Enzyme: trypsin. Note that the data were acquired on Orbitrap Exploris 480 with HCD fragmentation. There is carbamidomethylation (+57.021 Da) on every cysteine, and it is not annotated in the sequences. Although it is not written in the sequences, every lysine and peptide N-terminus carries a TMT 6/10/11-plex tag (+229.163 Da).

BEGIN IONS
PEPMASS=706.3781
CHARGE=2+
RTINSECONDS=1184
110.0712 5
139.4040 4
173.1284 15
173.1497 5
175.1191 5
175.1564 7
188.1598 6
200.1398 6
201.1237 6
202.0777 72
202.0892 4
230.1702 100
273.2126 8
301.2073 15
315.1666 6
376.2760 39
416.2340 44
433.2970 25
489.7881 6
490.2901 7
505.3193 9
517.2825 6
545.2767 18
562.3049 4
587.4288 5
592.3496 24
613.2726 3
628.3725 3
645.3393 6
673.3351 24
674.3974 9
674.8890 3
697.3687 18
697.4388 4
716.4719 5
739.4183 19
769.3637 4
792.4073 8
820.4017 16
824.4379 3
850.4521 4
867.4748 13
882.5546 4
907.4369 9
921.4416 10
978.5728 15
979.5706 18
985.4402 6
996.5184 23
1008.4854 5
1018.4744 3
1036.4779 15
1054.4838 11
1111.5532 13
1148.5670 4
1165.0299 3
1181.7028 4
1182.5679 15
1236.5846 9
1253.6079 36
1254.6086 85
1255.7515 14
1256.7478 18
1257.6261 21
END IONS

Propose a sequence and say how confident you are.
1. ADEQFSEK - 0.99

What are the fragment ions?
m/z 230.1702: intact tag
m/z 273.2126: a1+
m/z 301.2073: b1+
m/z 376.2760: y1+
m/z 416.2340: b2+
m/z 505.3193: y2+
m/z 517.2825: a3+
m/z 545.2767: b3+
m/z 592.3496: y3+
m/z 645.3393: a4+
m/z 673.3351: b4+
m/z 697.3687: p-H2O++
m/z 739.4183: y4+
m/z 792.4073: a5+
m/z 820.4017: b5+
m/z 850.4521: y5-NH3+
m/z 867.4748: y5+
m/z 907.4369: b6+
m/z 996.5184: y6+
m/z 1008.4854: a7+
m/z 1018.4744: b7-H2O+
m/z 1036.4779: b7+
m/z 1111.5532: y7+